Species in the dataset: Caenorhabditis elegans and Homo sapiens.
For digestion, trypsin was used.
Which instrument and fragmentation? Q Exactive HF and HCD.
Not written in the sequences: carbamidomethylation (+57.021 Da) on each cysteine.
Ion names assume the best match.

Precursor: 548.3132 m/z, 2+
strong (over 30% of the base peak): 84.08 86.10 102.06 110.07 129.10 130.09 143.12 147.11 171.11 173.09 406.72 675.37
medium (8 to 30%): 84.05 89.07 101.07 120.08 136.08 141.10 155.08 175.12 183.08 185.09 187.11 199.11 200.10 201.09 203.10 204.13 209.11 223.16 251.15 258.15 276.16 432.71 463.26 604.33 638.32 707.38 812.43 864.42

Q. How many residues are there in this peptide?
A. Residues: 10.

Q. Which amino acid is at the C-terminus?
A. Lysine, K.

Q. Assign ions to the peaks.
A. 86.10 imm. L/I, 147.11 y1, 110.07 imm. H, 129.10 y1-H2O, 143.12 a2, 84.08 imm. K-NH3, 171.11 b2, 406.72 y7++, 130.09 y1-NH3, 102.06 imm. E, 675.37 y6, 173.09 int. AT, 251.15 int. LH, 84.05 imm. E-H2O, 258.15 y2-H2O, 812.43 y7, 155.08 int. AT-H2O, 223.16 int. LH-CO, 707.38 b7, 463.26 y8++, 604.33 y5, 276.16 y2

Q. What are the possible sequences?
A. AVLHATNLEK
Posterior probability: 99%

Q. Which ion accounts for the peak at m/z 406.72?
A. Ion: y7++. m/z: 406.72. Corresponds to the last 7 residues (HATNLEK), charge 2+.